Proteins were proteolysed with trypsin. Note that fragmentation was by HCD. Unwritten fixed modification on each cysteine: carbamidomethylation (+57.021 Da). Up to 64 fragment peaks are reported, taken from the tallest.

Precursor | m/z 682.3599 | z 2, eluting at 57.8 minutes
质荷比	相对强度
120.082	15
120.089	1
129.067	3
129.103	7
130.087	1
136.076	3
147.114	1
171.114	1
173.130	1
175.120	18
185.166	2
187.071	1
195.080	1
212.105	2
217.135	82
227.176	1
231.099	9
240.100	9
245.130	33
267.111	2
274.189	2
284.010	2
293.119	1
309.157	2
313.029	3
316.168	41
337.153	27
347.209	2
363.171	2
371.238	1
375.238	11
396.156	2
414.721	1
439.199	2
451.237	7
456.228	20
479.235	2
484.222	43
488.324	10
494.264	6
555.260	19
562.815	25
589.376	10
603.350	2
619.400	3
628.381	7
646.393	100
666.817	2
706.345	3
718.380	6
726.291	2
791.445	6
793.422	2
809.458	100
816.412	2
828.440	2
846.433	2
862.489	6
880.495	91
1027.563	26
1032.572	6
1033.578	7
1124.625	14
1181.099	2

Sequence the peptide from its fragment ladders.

The precursor at m/z 682.3599, charge 2+, has a neutral mass of 1362.705 Da.

The y-ion series, read from the C-terminus, with a start of 19.018 (water plus a proton):
y1 175.120: +156.102 = R
y2 274.189: +99.069 = V
y3 375.238: +101.049 = T
y4 488.324: +113.086 = L/I
y5 589.376: +101.052 = T
y6 646.393: +57.017 = G
y7 809.458: +163.065 = Y
y8 880.495: +71.037 = A
y9 1027.563: +147.068 = F
y10 1124.625: +97.062 = P
Final y -> MH+: 239.09 = a gap, left open

Reading from the N-terminal end, the b series starts at a proton (1.007):
b? 240.100: +239.093 = a gap, left open
b? 337.153: +97.053 = P
b? 484.222: +147.069 = F
b? 555.260: +71.038 = A

Result: {239.093}PFAYGTLTVR, incomplete where a mass is shown. Each L may be isoleucine.

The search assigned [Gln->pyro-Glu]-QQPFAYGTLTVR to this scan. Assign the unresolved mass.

239.093 Da is [Gln->pyro-Glu]-QQ, whose residues add up to 239.091.
The whole peptide comes to 1362.693 Da, against 1362.705 measured.

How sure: very strong, 99%
Annotation:
809.458	y7
646.393	y6
880.495	y8
217.135	internal PF-CO
484.222	b4
316.168	internal PFA
245.130	internal PF
337.153	b3
1027.563	y9
562.815	y10++
456.228	a4
555.260	b5
175.120	y1
120.082	imm. F
1124.625	y10
375.238	y3
589.376	y5
488.324	y4
240.100	b2
628.381	y6-H2O
862.489	y8-H2O
791.445	y7-H2O
136.076	imm. Y
439.199	internal FAYG
274.189	y2
212.105	a2
479.235	internal PFAY
309.157	a3